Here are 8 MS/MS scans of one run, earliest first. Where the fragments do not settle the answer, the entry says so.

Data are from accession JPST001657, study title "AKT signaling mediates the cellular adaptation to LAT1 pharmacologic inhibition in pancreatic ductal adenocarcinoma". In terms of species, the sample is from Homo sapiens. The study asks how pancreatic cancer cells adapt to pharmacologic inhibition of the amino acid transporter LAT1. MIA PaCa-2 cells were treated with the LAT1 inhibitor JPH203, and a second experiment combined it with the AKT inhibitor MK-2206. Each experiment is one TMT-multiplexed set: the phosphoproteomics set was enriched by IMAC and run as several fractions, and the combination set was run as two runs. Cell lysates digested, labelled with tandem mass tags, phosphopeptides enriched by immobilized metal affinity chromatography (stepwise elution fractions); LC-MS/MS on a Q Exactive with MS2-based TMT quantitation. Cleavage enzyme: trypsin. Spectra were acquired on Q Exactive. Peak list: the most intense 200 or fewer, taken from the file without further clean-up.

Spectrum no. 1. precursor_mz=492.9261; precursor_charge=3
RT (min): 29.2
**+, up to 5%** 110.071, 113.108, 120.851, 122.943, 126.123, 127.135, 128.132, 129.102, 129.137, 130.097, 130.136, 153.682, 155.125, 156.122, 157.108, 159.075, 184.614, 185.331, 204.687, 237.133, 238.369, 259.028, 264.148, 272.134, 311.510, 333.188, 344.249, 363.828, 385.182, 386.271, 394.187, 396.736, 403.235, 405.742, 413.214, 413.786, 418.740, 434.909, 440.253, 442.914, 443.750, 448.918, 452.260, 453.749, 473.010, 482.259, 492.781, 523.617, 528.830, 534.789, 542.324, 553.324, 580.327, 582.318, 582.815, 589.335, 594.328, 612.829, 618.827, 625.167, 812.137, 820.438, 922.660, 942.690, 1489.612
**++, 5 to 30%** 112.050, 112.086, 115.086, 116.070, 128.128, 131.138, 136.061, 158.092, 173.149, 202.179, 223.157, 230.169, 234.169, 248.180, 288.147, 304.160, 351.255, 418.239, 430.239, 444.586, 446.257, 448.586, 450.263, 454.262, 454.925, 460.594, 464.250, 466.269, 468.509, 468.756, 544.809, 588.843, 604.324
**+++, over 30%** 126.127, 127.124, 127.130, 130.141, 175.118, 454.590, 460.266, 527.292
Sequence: (tmt)-RSS(ph)GPRPPSAR - toss-up, 55%; (tmt)-RS(ph)SGPRPPSAR - long shot, 30%
Too few site-determining ions to place the modification firmly.
From protein: UBX domain-containing protein 2B (UBXN2B, Q14CS0)
Taxon: Homo sapiens
Ions assigned, taking the likeliest candidate: immonium R-NH3 = 112.086; reporter ion = 126.123; reporter ion = 126.127; reporter ion = 127.124; reporter ion = 127.130; reporter ion = 127.135; reporter ion = 128.128; reporter ion = 128.132; reporter ion = 129.137; reporter ion = 130.136; reporter ion = 130.141; reporter ion = 131.138; y1-H2O = 157.108; y1-NH3 = 158.092; y1 = 175.118; intact tag = 230.169; y5²⁺ = 264.148; y3 = 333.188; b1 = 386.271; y4-NH3 = 413.214; y4 = 430.239; y9-H3PO4²⁺ = 453.749; precursor-H3PO4³⁺ = 460.266; y5 = 527.292; b3-H3PO4 = 542.324; y8-NH3 = 820.438

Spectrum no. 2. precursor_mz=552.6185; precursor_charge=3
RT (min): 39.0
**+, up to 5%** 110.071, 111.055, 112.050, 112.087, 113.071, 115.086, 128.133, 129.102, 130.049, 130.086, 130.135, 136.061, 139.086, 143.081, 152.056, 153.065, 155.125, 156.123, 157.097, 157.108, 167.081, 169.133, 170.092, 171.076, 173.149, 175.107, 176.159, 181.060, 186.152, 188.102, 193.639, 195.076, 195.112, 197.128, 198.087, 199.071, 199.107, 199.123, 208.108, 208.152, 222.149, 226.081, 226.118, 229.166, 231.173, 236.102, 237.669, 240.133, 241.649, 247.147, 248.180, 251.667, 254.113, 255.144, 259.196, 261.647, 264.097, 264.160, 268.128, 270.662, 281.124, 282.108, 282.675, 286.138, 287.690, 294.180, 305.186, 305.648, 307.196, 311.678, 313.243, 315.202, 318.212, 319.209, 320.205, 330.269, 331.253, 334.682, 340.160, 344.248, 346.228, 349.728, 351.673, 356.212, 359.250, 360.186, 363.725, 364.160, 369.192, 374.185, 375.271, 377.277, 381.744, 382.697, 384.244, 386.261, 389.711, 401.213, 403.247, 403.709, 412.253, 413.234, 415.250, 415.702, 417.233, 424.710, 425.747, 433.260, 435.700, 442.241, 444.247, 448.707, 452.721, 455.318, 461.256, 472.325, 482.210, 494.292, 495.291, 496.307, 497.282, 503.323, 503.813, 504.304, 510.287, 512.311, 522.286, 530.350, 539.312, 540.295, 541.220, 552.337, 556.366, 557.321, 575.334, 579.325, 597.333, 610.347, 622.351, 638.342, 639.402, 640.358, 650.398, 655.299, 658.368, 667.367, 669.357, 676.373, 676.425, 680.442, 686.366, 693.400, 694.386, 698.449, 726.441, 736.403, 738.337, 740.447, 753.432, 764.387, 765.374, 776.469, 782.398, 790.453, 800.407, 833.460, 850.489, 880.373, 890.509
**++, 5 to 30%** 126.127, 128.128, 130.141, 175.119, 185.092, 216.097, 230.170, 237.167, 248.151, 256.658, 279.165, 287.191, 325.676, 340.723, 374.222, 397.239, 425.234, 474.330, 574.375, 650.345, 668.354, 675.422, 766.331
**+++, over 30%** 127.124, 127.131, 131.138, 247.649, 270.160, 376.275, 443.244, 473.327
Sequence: unidentified

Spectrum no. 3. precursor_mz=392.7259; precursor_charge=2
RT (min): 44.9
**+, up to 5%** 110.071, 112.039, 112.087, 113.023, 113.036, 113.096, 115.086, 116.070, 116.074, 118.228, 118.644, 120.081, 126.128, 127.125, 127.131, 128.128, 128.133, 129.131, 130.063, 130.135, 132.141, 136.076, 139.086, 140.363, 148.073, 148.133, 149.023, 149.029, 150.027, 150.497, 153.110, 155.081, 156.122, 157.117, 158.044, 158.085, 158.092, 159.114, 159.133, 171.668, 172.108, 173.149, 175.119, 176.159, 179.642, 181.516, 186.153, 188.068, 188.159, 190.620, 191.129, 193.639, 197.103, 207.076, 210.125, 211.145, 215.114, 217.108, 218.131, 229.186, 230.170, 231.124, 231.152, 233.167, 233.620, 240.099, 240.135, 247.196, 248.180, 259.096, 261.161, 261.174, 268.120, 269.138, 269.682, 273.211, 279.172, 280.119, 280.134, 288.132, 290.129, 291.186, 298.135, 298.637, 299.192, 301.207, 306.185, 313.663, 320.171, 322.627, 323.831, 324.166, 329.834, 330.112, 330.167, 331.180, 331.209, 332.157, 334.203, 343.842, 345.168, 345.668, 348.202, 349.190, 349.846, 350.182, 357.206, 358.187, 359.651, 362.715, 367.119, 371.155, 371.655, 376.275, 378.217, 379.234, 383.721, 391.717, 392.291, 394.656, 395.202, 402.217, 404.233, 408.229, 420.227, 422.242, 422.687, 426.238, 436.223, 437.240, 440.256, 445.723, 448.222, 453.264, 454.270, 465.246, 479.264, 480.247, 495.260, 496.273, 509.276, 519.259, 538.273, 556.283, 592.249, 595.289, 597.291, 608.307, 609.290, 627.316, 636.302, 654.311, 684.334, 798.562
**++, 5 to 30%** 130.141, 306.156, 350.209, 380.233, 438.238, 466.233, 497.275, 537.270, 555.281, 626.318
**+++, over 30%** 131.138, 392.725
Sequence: unknown

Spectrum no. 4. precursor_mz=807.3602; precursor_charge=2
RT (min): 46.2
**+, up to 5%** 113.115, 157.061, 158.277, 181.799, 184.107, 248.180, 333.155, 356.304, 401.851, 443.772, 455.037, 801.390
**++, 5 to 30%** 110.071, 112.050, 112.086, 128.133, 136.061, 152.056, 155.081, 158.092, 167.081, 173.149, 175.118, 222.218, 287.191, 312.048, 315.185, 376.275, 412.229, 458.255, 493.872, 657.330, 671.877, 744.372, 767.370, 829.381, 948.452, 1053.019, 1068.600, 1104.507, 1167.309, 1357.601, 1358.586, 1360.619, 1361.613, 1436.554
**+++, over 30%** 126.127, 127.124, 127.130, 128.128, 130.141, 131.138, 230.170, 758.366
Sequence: (tmt)-GGGGGPC(cam)GFQPAS(ph)R - very likely, 85%
Modified residues: a TMT 6/10/11-plex tag on the N-terminus, carbamidomethylation on C7 and phosphorylation on S13
Backbone bonds with an ion: 5 of 13
From protein: Transcriptional regulator protein Pur-beta (PURB, Q96QR8)
Taxon: Homo sapiens
Ions assigned: immonium R-NH3 = 112.086; reporter ion = 126.127; reporter ion = 127.124; reporter ion = 127.130; reporter ion = 128.128; reporter ion = 128.133; reporter ion = 130.141; reporter ion = 131.138; y1-NH3 = 158.092; y1 = 175.118; intact tag = 230.170; b1 = 287.191; internal-GFQ = 333.155; y4-H3PO4 = 412.229; b4 = 458.255; y7-H3PO4 = 744.372; precursor-H3PO4²⁺ = 758.366; a8 = 801.390; b8 = 829.381; b10 = 1104.507

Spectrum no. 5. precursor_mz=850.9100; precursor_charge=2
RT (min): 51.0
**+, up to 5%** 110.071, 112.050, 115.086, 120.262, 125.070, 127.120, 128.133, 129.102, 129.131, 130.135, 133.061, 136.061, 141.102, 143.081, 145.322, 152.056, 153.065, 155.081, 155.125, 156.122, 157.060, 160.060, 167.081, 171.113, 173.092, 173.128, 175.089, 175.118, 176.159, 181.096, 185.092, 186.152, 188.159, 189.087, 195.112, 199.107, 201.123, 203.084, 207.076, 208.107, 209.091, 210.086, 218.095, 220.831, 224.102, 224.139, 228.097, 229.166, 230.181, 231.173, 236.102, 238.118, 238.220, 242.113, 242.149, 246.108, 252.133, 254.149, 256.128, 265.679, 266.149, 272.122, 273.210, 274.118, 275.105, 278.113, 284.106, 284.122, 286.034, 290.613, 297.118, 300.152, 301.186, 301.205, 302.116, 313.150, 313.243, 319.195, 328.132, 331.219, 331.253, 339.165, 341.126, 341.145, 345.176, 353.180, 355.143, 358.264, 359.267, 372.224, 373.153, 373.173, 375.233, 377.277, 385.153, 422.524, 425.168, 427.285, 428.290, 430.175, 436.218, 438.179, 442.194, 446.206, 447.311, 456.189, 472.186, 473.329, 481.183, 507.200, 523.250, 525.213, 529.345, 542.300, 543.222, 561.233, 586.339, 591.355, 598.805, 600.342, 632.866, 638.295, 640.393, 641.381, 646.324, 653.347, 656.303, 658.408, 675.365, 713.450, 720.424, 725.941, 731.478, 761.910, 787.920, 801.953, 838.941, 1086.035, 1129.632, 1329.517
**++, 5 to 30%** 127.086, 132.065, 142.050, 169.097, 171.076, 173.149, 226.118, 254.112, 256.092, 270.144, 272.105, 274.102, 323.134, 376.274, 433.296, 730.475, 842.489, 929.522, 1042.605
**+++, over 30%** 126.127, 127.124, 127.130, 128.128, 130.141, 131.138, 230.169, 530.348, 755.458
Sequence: not identified

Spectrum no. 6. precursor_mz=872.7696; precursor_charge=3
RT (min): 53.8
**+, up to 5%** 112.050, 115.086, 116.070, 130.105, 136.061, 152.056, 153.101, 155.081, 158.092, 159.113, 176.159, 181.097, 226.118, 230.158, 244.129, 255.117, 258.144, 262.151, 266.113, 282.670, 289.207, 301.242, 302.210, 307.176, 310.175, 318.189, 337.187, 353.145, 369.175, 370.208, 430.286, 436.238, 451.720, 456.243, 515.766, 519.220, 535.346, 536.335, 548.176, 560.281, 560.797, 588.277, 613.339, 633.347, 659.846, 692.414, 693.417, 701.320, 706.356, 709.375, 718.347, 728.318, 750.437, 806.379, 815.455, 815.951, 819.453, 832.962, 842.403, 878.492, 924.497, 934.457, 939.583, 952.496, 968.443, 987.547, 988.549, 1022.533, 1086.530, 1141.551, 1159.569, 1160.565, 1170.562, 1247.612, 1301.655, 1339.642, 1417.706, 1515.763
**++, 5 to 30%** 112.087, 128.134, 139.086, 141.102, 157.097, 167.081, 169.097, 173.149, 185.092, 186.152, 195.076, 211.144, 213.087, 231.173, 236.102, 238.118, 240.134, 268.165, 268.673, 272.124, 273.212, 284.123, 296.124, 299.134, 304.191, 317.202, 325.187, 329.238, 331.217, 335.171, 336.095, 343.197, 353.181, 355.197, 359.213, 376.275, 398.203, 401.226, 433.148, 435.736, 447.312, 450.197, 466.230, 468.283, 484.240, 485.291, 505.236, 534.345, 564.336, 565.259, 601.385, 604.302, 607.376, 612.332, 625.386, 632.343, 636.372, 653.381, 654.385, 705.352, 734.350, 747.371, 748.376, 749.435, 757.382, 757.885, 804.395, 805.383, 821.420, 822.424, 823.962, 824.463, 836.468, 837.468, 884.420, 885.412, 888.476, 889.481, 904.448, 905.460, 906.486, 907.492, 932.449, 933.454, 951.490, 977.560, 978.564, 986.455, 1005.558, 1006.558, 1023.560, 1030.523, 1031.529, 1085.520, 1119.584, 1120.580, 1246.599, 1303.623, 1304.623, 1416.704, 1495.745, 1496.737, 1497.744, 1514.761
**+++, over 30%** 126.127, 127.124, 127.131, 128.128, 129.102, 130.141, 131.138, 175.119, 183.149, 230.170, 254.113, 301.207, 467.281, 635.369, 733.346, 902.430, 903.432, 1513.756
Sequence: none found

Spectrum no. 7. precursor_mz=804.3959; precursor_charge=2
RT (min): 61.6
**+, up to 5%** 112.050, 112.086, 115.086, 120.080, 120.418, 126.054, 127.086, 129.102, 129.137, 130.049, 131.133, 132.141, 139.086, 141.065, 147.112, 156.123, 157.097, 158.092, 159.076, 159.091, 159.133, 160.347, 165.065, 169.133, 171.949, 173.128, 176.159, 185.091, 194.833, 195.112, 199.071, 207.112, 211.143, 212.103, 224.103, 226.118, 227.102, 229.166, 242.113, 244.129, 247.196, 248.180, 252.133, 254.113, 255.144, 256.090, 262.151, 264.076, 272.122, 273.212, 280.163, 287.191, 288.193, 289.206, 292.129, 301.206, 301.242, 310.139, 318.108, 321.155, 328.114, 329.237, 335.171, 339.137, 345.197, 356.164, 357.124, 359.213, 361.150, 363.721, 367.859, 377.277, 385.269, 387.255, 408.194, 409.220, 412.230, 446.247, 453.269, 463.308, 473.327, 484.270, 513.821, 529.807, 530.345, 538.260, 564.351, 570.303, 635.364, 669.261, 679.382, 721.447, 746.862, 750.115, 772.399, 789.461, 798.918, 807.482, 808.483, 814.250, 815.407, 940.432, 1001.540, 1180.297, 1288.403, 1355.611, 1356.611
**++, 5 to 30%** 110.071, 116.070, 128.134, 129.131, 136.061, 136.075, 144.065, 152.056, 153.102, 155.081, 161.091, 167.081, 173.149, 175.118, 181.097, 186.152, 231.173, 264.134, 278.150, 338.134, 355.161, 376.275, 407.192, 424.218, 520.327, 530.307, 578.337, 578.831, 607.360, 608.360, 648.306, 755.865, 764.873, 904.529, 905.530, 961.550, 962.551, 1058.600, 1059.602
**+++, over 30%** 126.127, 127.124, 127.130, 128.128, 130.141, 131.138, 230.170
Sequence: no peptide assigned

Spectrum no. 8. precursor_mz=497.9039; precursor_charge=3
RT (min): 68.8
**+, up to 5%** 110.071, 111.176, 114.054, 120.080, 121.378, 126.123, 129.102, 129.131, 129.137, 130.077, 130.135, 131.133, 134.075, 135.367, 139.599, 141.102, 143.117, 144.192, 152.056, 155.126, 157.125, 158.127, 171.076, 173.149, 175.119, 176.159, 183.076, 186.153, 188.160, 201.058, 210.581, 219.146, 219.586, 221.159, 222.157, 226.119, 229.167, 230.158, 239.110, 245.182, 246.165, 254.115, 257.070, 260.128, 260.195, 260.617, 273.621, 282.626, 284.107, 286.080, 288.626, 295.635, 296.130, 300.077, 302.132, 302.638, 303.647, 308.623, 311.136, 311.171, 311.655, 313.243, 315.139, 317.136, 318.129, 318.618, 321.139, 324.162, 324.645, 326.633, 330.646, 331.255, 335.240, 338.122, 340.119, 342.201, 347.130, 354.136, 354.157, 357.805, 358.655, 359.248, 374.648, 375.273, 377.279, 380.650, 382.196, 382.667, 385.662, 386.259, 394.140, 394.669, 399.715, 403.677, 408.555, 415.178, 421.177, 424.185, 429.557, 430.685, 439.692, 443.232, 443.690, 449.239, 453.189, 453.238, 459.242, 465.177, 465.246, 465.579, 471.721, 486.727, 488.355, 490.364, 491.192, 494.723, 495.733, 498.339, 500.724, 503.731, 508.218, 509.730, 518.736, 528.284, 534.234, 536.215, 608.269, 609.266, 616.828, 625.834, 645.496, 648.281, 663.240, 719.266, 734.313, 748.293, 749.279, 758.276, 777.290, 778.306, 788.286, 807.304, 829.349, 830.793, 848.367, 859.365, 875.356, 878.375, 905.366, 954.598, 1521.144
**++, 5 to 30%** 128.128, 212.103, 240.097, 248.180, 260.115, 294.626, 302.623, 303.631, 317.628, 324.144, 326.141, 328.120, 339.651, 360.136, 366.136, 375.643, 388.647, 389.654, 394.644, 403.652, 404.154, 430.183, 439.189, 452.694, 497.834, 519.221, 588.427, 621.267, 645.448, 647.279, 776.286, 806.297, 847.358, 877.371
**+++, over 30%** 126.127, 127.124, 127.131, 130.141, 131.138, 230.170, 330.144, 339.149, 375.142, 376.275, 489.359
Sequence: unidentified